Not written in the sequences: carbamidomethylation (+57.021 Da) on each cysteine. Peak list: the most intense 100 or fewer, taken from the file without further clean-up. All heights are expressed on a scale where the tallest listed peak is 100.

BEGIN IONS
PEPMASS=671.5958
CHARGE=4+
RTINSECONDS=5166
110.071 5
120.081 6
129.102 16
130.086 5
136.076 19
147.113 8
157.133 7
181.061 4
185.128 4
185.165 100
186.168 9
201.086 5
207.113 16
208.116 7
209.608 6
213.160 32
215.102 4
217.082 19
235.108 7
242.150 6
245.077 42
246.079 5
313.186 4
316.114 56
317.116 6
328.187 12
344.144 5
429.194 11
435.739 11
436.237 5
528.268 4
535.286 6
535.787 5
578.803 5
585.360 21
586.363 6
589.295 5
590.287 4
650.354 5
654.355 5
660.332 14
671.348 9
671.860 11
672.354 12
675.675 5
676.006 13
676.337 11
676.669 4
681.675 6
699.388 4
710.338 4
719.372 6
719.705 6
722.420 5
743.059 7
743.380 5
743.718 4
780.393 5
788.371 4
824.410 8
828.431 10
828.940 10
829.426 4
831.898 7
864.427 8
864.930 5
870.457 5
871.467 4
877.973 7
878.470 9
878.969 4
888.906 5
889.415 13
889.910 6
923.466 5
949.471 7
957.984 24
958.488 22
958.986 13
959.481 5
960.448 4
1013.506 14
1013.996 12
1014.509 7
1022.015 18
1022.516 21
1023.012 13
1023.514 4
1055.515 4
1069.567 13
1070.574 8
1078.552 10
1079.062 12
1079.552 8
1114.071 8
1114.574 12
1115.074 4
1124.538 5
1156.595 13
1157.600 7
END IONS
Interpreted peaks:
y1 +K	147.11
y5	585.36
y6 +H	722.42
y9 +PSY	1069.57
y9^2	535.29
y10 +S	1156.60
y10^2	578.80
y12^2 +LK	699.39
y14^2 +EE	828.43
y15^2 +V	877.97
y16^2 +C	957.98
y17^2 +Q	1022.02
y17^3	681.68
y18^2 +L	1078.55
y18^3	719.37
y19^2 +A	1114.07
y19^3	743.06
y21^3 +DE	824.41
b2 +LV	213.16
b3 +D	328.19
b5 +EA	528.27
y1-H2O	129.10
y1-NH3	130.09
y16-NH3^2	949.47
y17-NH3^2	1013.51
a2	185.17
int. AL-CO	157.13
int. AL	185.13
int. EA	201.09
int. VD	215.10
int. DE-CO	217.08
int. LQ	242.15
int. DE	245.08
int. ALQ	313.19
int. DEA	316.11
int. VDE	344.14
int. DEAL	429.19
Imm-H	110.07
Imm-Y	136.08
a2 13C	186.17
int. DE 13C	246.08
int. DEA 13C	317.12
y9^2 13C	535.79
y5 13C	586.36
y18^3 13C	719.71
y14^2 13C	828.94
y15^2 13C	878.47
y15^2 13C2	878.97
y16^2 13C	958.49
y16^2 13C2	958.99
y16^2 13C3	959.48
y17^2 13C	1022.52
y17^2 13C2	1023.01
y17^2 13C3	1023.51
y9 13C	1070.57
y18^2 13C	1079.06
y19^2 13C	1114.57
y19^2 13C2	1115.07
y10 13C	1157.60
Ranking:
1. LVDEALQCVEELKSPSYHPELVK - near certain
Modifications: only the fixed ones
Formula: C119H191N29O39S
Mass error: -1.3 ppm
Matched intensity: 72%
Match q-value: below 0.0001
Residues the ladder does not order: L1-V2, L12-K13, P15-Y17, P19-V22

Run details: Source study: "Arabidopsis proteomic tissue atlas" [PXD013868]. Source species: Arabidopsis thaliana. Atlas of the proteome and phosphoproteome of 30 tissues of Arabidopsis thaliana Col-0, with protein complex profiling by size-exclusion chromatography in leaf, flower and root, and a seed protein chase experiment with cycloheximide or MG132 over 8 to 24 h. Each sample was deeply fractionated offline, so runs are fractions of samples. Recorded for this sample: strain: Columbia-0; genotype: wild type. Proteolytic enzyme: trypsin. MS instrument: Q Exactive HF | fragmentation: HCD.